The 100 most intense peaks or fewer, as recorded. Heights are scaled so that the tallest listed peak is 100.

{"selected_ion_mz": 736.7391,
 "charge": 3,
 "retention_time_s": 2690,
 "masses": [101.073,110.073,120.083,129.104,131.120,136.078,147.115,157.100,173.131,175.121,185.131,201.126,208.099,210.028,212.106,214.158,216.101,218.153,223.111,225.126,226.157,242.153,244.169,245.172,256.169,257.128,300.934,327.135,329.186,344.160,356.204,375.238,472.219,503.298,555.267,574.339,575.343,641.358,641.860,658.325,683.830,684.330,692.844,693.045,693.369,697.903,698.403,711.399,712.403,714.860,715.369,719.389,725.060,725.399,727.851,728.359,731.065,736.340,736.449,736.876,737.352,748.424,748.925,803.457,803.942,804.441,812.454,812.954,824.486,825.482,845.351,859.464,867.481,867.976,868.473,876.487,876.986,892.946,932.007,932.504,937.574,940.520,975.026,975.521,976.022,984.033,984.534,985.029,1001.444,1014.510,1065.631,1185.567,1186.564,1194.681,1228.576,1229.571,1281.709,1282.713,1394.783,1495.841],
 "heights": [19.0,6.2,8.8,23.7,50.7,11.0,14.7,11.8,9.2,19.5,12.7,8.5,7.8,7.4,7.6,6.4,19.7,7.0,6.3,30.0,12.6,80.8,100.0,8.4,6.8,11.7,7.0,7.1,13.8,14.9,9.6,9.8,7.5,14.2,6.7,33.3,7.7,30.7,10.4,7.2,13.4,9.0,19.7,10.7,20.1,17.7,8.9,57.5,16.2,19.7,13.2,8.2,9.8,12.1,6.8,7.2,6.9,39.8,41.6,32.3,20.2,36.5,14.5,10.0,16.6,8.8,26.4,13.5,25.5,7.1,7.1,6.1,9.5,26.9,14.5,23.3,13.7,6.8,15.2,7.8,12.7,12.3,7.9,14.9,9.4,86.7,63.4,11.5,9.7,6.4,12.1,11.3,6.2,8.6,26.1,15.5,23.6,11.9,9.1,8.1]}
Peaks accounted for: y1 (175.121) | y3 (375.238) | y4 (503.298) | y5 (574.339) | y6 (711.399) | y6^2+ (356.204) | y7 (824.486) | y8 (937.574) | y9 (1065.631) | y10 (1194.681) | y11 (1281.709) | y11^2+ (641.358) | y12 (1394.783) | y12^2+ (697.903) | y13 (1495.841) | y13^2+ (748.424) | y14^2+ (812.454) | y15^2+ (876.487) | y16^2+ (940.520) | y17^2+ (984.033) | b2 (242.153) | b3 (329.186) | y14-H2O^2+ (803.457) | y14-NH3^2+ (803.942) | y15-H2O^2+ (867.481) | y15-NH3^2+ (867.976) | y16-NH3^2+ (932.007) | y17-H2O^2+ (975.026) | y17-NH3^2+ (975.521) | b2-NH3 (225.126) | a2 (214.158) | LS-CO internal (173.131) | LS internal (201.126) | QS internal (216.101) | QQ internal (257.128) | QSQ internal (344.160) | QSQQ internal (472.219) | Q immonium (101.073) | H immonium (110.073) | y5 isotope (575.343) | y11^2+ isotope (641.860) | y12^2+ isotope (698.403) | y6 isotope (712.403) | y13^2+ isotope (748.925) | y14-NH3^2+ isotope (804.441) | y14^2+ isotope (812.954) | y7 isotope (825.482) | y15-NH3^2+ isotope (868.473) | y15^2+ isotope (876.986) | y16-NH3^2+ isotope (932.504) | y17-NH3^2+ isotope (976.022) | y17^2+ isotope (984.534) | y17^2+ 2nd isotope (985.029) | y11 isotope (1282.713)
Best match: LQSQQQTLSEQLIHAQTVR, confident
Theoretical neutral mass: 2207.1658 Da; Mass error: +13.4 ppm; Matched intensity: 59%; Precursor neutral mass: 2207.195 Da; Stretches of unproven order: L1-Q2, T17-V18

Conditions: Sample details: material: bacterial cells; medium: meat simulation medium; time: exponential growth phase. Proteins were digested with trypsin. MS2 spectra: HCD, acquired on Q Exactive HF-X.